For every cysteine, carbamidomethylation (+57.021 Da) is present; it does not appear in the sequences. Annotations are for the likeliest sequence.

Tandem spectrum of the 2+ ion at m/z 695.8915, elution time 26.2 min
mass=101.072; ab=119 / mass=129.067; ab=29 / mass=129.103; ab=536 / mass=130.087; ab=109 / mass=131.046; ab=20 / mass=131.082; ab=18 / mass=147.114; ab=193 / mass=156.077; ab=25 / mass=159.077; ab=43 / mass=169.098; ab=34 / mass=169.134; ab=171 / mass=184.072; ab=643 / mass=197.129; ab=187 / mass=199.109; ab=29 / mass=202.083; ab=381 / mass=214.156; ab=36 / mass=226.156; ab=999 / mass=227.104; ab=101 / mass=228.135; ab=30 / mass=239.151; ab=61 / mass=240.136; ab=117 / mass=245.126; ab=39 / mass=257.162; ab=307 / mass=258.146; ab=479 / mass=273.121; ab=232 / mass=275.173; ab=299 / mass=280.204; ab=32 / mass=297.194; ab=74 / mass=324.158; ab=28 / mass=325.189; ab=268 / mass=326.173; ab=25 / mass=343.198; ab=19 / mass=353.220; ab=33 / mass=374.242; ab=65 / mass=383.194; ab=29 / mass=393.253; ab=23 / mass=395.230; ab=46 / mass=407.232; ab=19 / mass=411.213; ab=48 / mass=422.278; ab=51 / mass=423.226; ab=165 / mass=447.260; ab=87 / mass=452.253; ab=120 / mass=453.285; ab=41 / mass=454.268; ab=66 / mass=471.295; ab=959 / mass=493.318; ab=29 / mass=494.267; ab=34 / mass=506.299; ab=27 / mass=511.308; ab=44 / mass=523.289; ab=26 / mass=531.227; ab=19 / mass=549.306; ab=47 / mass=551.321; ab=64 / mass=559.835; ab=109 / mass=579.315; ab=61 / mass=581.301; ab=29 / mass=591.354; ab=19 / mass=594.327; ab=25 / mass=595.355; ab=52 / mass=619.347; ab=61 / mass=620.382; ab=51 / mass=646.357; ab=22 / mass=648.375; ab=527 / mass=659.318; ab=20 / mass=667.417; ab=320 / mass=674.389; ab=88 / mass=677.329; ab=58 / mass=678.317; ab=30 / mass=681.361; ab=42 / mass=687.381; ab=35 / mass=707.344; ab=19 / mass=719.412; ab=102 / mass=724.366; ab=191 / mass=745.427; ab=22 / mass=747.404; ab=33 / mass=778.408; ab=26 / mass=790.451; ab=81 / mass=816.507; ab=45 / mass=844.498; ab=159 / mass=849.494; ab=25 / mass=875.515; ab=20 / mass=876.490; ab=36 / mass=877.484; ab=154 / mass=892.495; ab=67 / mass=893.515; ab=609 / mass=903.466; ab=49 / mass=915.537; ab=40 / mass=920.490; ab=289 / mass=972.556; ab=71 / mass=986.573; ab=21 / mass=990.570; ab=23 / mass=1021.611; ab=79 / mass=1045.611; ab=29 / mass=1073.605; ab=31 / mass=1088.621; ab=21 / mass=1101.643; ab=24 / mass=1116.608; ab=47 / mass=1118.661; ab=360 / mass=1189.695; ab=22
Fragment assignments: 147.114 is y1, 275.173 is y2, 374.242 is y3, 471.295 is y4, 667.417 is y6, 893.515 is y8, 447.260 is y8++, 1021.611 is y9, 511.308 is y9++, 1118.661 is y10, 559.835 is y10++, 1189.695 is y11, 595.355 is y11++, 131.046 is b1, 202.083 is b2, 273.121 is b3, 724.366 is b7, 411.213 is b8++, 920.490 is b9, 1116.608 is b11, 129.103 is y1-H2O, 130.087 is y1-NH3, 257.162 is y2-H2O, 258.146 is y2-NH3, 453.285 is y4-H2O, 454.268 is y4-NH3, 876.490 is y8-NH3, 1101.643 is y10-NH3, 551.321 is y10-NH3++, 184.072 is b2-H2O, 707.344 is b7-NH3, 903.466 is b9-NH3, 245.126 is a3, 892.495 is a9, 1088.621 is a11, 687.381 is parent-NH3++, 169.098 is internal-AP, 169.134 is internal-PV-CO, 197.129 is internal-PV, 199.109 is internal-PE-CO, 226.156 is internal-PK, 227.104 is internal-PE, 228.135 is internal-VQ, 240.136 is internal-AAP, 297.194 is internal-APK, 324.158 is internal-PEP, 325.189 is internal-PVQ, 326.173 is internal-EPV, 393.253 is internal-PVPV, 423.226 is internal-PEPV, 452.253 is internal-PKPE, 549.306 is internal-PKPEP, 619.347 is internal-PEPVPV, 648.375 is internal-PKPEPV, 101.072 is imm(Q)
Possible sequences: {"[Carbamyl]-SAAPKPEPVPVQK": "very high"}
Calculated mass: 1389.7616 Da; Taxon: Homo sapiens; Order not fixed by the main ion series: P6-E7

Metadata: Material from Homo sapiens was analysed. Which fragmentation method? HCD.